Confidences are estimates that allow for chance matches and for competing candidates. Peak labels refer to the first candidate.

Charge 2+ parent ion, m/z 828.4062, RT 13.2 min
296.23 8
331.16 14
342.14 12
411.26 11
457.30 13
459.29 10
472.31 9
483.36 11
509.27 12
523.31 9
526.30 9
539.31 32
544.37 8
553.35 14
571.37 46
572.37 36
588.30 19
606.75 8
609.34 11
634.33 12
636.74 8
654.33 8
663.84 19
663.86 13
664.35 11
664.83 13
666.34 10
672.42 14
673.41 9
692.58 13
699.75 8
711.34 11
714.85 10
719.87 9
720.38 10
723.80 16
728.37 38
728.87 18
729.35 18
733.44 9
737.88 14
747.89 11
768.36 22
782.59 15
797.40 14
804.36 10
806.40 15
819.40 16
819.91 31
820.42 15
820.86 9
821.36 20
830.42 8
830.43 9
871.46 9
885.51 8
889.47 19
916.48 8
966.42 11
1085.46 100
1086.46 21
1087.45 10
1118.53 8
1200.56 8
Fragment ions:
y3 411.26
y5 539.31
b5-H2O 553.35
b5 571.37
y6 654.33
y13++ 663.84
b6 672.42
y7 711.34
y14++ 728.37
y8 768.36
parent-H2O++ 819.40
b8-NH3 871.46
y10-H2O 966.42
y11 1085.46
y11 13C 1086.46
Hits:
#1 TVEKITSEGGDGATKY 99%
Mods: none
Chemical formula: C70H114N18O28
Mass error: -4.3 ppm
Intensity explained: 38%
Cleavages seen: 9 of 15
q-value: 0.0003
Species: Homo sapiens
Measured neutral mass: 1654.798 Da
Cleavage: one end was not made by the enzyme
Order not fixed by the main ion series: T1-V2, K4-I5, S7-E8, G12-A13, T14-Y16

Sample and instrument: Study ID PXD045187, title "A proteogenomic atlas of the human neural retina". The sample material stems from Homo sapiens. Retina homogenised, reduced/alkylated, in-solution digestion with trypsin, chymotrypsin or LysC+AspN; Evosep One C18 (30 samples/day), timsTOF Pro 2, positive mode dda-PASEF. Protease: chymotrypsin. The data come from timsTOF Pro 2. Fragment m/z values are accurate only to about 0.5.